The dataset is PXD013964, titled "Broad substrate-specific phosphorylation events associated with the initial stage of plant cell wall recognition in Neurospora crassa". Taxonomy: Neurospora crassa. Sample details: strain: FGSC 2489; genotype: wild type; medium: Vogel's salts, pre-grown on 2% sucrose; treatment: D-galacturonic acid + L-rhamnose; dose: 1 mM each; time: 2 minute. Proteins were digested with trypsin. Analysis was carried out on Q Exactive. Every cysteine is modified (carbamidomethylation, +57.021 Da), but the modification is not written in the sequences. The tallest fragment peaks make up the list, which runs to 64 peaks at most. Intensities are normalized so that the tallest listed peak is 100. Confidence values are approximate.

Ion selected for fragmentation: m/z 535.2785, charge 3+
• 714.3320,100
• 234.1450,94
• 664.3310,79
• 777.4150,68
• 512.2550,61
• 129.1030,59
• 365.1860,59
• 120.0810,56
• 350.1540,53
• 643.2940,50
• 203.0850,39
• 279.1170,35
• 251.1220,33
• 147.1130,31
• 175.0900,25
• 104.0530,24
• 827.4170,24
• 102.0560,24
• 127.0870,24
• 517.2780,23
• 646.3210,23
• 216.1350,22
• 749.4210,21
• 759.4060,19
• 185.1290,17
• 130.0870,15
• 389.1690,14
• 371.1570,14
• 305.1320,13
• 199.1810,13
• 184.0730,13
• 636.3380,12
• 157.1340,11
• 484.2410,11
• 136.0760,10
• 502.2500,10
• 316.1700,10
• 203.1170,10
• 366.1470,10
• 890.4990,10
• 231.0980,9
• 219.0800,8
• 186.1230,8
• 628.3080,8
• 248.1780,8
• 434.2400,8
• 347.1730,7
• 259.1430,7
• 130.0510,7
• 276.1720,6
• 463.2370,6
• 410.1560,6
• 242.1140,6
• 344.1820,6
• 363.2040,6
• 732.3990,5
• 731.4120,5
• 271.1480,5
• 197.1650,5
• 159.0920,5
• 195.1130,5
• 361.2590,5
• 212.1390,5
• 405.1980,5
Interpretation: KFSATELIAMFMSK (confidence 99%)
Modifications: none
Theoretical neutral mass: 1602.8150 Da
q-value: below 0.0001
Observed mass: 1602.814 Da
Order not fixed by the main ion series: K1-F2, T5-E6
Explained peaks:
• 714.3320,100 y6
• 234.1450,94 y2
• 664.3310,79 b6
• 777.4150,68 b7
• 512.2550,61 y4
• 129.1030,59 y1-H2O
• 365.1860,59 y3
• 120.0810,56 F immonium
• 350.1540,53 int. AMF
• 643.2940,50 y5
• 203.0850,39 int. AM
• 279.1170,35 int. MF
• 251.1220,33 int. MF-CO
• 147.1130,31 y1
• 175.0900,25 int. AM-CO
• 104.0530,24 M immonium
• 827.4170,24 y7
• 102.0560,24 E immonium
• 127.0870,24 ?
• 517.2780,23 b5-H2O
• 646.3210,23 b6-H2O
• 216.1350,22 y2-H2O
• 749.4210,21 a7
• 759.4060,19 b7-H2O
• 185.1290,17 int. IA
• 130.0870,15 y1-NH3
• 389.1690,14 int. SATE
• 371.1570,14 ?
• 305.1320,13 ?
• 199.1810,13 ?
• 184.0730,13 ?
• 636.3380,12 a6
• 157.1340,11 int. IA-CO
• 484.2410,11 ?
• 136.0760,10 ?
• 502.2500,10 ?
• 316.1700,10 int. IAM
• 203.1170,10 ?
• 366.1470,10 int. FMS
• 890.4990,10 b8
• 231.0980,9 int. TE
• 219.0800,8 int. MS
• 186.1230,8 ?
• 628.3080,8 ?
• 248.1780,8 a2
• 434.2400,8 b4
• 347.1730,7 y3-H2O
• 259.1430,7 b2-NH3
• 130.0510,7 ?
• 276.1720,6 b2
• 463.2370,6 int. IAMF
• 410.1560,6 int. MFM
• 242.1140,6 ?
• 344.1820,6 int. TEL
• 363.2040,6 b3
• 732.3990,5 ?
• 731.4120,5 ?
• 271.1480,5 ?
• 197.1650,5 ?
• 159.0920,5 ?
• 195.1130,5 ?
• 361.2590,5 ?
• 212.1390,5 ?
• 405.1980,5 ?